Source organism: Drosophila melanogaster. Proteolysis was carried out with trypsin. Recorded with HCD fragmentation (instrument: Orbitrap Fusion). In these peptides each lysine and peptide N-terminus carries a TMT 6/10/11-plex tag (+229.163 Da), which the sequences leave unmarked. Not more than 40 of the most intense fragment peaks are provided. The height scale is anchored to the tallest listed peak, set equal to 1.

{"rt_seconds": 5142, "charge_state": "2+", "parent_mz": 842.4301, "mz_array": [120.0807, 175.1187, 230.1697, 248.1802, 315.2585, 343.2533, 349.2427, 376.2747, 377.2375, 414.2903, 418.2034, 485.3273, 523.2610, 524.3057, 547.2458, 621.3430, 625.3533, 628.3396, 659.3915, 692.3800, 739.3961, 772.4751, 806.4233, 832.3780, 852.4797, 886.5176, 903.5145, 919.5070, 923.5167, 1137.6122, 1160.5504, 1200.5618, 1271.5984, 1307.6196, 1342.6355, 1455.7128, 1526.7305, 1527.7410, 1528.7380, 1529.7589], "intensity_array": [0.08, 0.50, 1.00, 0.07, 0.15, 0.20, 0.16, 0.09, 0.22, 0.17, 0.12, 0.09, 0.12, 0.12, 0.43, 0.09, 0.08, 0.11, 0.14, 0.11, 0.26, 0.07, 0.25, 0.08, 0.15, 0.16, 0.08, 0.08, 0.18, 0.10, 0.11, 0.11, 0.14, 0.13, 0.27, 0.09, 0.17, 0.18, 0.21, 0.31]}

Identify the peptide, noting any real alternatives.
FFTNLAVDEQDR [99%]

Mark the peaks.
mz,ion
120.0807,Imm-F
175.1187,y1
230.1697,whole tag
349.2427,a1
377.2375,b1
418.2034,y3
524.3057,b2
547.2458,y4
625.3533,b3
739.3961,b4
832.3780,y7
852.4797,b5
923.5167,b6
1137.6122,b8
1160.5504,y10
1307.6196,y11
Apparently also in the isolation window: LAASSINFENFSR, charge 2, m/z 842.94; its peaks: b2 414.2903, b3 485.3273, y4 523.2610, b5 659.3915, b6 772.4751, b7 886.5176, y10 1200.5618, y11 1271.5984, y12 1342.6355